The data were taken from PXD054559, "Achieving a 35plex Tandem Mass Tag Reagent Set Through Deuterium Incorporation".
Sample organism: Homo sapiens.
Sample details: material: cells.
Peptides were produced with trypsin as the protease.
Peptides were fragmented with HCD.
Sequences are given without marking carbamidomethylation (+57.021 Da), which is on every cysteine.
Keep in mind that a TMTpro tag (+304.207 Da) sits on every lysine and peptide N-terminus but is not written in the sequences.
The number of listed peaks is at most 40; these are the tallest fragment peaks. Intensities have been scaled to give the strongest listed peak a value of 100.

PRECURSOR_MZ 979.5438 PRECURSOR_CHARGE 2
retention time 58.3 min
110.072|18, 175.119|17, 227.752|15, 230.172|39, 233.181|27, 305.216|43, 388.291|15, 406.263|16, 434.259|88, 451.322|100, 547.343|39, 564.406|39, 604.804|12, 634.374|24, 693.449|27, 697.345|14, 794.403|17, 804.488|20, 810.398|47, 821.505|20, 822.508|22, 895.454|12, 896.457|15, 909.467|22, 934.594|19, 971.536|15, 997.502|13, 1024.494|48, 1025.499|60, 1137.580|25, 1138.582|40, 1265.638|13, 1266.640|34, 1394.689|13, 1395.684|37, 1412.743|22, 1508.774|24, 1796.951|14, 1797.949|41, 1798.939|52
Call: ELSCTELQELK
Posterior probability: 99%
Alternatives: nothing close
Formula: C72[13C]14H146N16[15N]4O28S
Monoisotopic mass: 1957.0687 Da
Precursor error: +2.2 ppm
Cleavages seen: 10 of 10
Protein match: TBC1 domain family member 24 (TBC1D24, Q9ULP9)
Position in protein: 26-36
Organism: Homo sapiens
Measured neutral mass: 1957.073 Da
Residues the ladder does not order: none
Explained peaks: 451.322 (y1) | 564.406 (y2) | 693.449 (y3) | 821.505 (y4) | 934.594 (y5) | 434.259 (b1) | 547.343 (b2) | 634.374 (b3) | 794.403 (b4) | 895.454 (b5) | 1024.494 (b6) | 1137.580 (b7) | 1265.638 (b8) | 1394.689 (b9) | 804.488 (y4-17) | 406.263 (a1) | 305.216 (tag ion) | 1025.499 (b6 isotope)